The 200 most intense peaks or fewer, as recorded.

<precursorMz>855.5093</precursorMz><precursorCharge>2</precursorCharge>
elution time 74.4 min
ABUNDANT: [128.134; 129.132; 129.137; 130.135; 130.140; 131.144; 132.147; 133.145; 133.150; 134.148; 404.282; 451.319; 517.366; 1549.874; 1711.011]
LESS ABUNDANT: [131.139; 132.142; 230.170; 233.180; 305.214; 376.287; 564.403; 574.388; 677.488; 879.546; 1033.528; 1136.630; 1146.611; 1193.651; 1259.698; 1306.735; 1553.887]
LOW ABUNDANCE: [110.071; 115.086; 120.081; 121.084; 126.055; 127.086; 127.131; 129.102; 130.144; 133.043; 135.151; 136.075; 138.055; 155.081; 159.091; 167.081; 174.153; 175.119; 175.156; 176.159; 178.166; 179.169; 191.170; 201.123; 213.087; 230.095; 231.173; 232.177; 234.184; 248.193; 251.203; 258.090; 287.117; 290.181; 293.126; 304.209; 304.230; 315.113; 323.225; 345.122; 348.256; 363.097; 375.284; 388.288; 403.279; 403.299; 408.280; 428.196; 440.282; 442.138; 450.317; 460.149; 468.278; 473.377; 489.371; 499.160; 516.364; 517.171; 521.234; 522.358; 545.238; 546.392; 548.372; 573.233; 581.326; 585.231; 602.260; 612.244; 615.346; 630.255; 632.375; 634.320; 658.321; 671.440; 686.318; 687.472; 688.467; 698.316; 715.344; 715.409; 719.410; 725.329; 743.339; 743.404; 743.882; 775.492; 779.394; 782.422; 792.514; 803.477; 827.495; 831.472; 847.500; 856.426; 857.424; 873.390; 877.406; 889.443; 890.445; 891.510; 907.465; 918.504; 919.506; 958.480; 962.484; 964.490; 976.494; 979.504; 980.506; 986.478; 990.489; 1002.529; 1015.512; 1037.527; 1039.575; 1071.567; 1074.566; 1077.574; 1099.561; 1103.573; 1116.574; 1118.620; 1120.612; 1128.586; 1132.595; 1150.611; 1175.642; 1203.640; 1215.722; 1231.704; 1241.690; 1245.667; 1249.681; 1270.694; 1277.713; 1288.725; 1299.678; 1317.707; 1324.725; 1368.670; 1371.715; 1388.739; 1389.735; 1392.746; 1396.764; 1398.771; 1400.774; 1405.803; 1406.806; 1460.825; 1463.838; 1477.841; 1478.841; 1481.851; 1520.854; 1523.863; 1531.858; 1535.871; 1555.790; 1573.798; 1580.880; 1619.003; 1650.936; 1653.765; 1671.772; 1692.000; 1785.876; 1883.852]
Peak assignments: 128.134 [reporter]; 404.282 [b1]; 130.135 [reporter]; 129.137 [reporter]; 132.147 [reporter]; 129.132 [reporter]; 130.140 [reporter]; 134.148 [reporter]; 131.144 [reporter]; 133.145 [reporter]; 133.150 [reporter]; 451.319 [y1]; 517.366 [b2]; 131.139 [reporter]; 132.142 [reporter]; 1033.528 [b7]; 1193.651 [y8]; 376.287 [a1]; 564.403 [y2]; 574.388 [b3]; 1306.735 [y9]; 677.488 [y3]; 1136.630 [y7]; 305.214 [cleaved tag]; 1146.611 [b8]; 1259.698 [b9]; 879.546 [y5]; 792.514 [y4]; 460.149 [int. PC[+57.0215]SD]; 831.472 [b5]; 489.371 [a2]; 1118.620 [y7-H2O]; 1039.575 [y6]; 803.477 [a5]; 1175.642 [y8-H2O]; 573.233 [int. PC[+57.0215]SDI]; 315.113 [int. GPC[+57.0215]]; 258.090 [int. PC[+57.0215]]; 919.506 [b6 M+1]; 130.144 [reporter]; 918.504 [b6]; 686.318 [int. PC[+57.0215]SDIL]; 1015.512 [b7-H2O]; 1288.725 [y9-H2O]; 1231.704 [a9]; 133.043 [imm. C(cam)]; 345.122 [int. PC[+57.0215]S]; 230.095 [int. PC[+57.0215]-CO]; 671.440 [b4]; 428.196 [int. LGPC[+57.0215]]; 546.392 [a3]; 135.151 [reporter]; 127.131 [reporter]; 127.086 [int. GP-CO]; 775.492 [y4-NH3]; 363.097 [int. C[+57.0215]SD]; 155.081 [int. GP]; 1241.690 [b9-H2O]
Peptide matches:
#1 [+304.2071]-VLGPC[+57.0215]SDILK[+304.2071] (99%)
Calculated mass: 1709.0043 Da | Mass error: -0.1 ppm | Intensity explained: 74% | Cleavages seen: 9 of 9

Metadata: Organism: Rattus norvegicus. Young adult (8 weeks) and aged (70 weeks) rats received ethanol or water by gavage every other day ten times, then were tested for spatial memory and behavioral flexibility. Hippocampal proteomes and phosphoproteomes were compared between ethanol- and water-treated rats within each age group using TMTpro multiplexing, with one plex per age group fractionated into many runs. Experimental condition: material: hippocampus; time: aged (70 weeks old at start); tmt mix: ethanol gavage and water gavage rats; fraction: 11. The digestion used trypsin. Instrument = Q Exactive HF.